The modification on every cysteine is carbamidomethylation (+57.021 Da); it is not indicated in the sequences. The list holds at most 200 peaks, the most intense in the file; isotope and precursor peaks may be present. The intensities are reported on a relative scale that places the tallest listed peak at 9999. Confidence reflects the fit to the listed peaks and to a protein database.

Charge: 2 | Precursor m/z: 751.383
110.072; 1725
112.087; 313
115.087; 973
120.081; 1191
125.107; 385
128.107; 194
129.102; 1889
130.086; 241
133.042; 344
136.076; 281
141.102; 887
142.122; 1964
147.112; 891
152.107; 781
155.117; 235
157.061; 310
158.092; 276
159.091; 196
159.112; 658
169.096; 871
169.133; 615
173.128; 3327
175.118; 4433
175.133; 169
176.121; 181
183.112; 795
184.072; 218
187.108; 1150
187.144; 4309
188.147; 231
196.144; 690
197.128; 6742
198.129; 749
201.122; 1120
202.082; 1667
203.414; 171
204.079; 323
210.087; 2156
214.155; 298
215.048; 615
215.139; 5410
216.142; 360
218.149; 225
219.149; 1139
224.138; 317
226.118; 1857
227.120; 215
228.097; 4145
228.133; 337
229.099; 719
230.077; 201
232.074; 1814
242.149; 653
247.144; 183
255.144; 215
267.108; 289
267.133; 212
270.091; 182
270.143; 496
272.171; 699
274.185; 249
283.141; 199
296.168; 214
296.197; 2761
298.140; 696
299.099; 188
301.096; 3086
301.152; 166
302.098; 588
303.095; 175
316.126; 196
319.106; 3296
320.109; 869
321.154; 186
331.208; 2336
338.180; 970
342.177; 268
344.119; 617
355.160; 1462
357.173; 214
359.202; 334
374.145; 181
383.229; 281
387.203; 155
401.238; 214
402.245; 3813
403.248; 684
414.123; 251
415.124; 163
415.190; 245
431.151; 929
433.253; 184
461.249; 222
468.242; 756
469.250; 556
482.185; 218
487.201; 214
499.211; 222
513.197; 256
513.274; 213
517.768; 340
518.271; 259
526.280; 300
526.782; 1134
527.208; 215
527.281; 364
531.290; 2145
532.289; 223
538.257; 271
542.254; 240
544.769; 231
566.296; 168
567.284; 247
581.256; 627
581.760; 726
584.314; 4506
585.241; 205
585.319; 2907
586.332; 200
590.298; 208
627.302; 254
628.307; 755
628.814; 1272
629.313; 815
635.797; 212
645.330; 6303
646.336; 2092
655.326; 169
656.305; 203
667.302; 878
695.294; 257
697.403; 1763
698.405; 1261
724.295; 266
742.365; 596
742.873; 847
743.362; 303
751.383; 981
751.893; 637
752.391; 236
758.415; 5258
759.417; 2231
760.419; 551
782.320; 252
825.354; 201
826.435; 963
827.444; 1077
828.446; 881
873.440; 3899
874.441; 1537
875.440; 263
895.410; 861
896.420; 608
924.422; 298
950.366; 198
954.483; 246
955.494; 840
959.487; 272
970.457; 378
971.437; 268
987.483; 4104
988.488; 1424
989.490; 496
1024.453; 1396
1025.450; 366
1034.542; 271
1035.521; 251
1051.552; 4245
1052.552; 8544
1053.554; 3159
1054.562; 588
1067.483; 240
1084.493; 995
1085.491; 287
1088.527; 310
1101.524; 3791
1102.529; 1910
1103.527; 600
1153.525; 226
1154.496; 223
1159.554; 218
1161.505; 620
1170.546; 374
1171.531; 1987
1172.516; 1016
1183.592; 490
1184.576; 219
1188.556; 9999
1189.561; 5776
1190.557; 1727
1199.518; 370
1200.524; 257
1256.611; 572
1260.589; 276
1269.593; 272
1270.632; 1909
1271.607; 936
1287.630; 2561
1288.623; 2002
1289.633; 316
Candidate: LTVSNNDINEAGVR
How sure: 99%
Mods: none
Chemical formula: C61H104N20O24
Calculated mass: 1500.7532 Da
Explained intensity: 52%
Backbone bonds with an ion: 12 of 13
Observed mass: 1500.751 Da
Annotation: y1 at 175.118; y2 at 274.185; y3 at 331.208; y4 at 402.245; y5 at 531.290; y6 at 645.330; y7 at 758.415; y8 at 873.440; y9 at 987.483; y10 at 1101.524; y11 at 1188.556; y12 at 1287.630; b2 at 215.139; b4 at 401.238; y1-17 at 158.092; y5-18 at 513.274; y6-17 at 628.307; y9-17 at 970.457; y10-17 at 1084.493; y11-18 at 1170.546; y11-17 at 1171.531; y12-17^2 at 635.797; b2-18 at 197.128; b3-18 at 296.197; b4-18 at 383.229; a2 at 187.144; precursor-17^2 at 742.873; precursor^2 at 751.383; internal-VS-28 at 159.112; internal-VS-18 at 169.096; internal-TV-28 at 173.128; internal-TV-18 at 183.112; internal-SN-18 at 184.072; internal-VS at 187.108; internal-TV at 201.122; internal-SN at 202.082; internal-IN at 228.133; internal-ND at 230.077; internal-VSN-18 at 283.141; internal-VSN at 301.152; internal-SNN at 316.126; internal-NND at 344.119; internal-VSNN at 415.190; internal-SNND at 431.151; immonium R-17 at 112.087; y1+i at 176.121; a2+i at 188.147; b2+i at 216.142; y4+i at 403.248; y5+i at 532.289; y6+i at 646.336; y7+i at 759.417; y7+2i at 760.419; y8+i at 874.441; y8+2i at 875.440; y9+i at 988.488; y9+2i at 989.490; y10-17+i at 1085.491; y10+i at 1102.529; y10+2i at 1103.527; y11+i at 1189.561; y11+2i at 1190.557; y12+i at 1288.623; y12+2i at 1289.633
Probably co-isolated: ACSMPQELPQSPR, 2+, precursor 750.85. Ions: b2 at 232.074; y2 at 272.171; b3 at 319.106; y3 at 359.202; y5 at 584.314; y7 at 826.435; y9 at 1051.552

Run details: The origin of the sample is Homo sapiens. Recorded for this sample: clinical group: rheumatoid arthritis; material: CD19+ B cells; treatment: tocilizumab; time: 4 months; method: LC-MS/MS Q Exactive. The peptide ions were fragmented by HCD.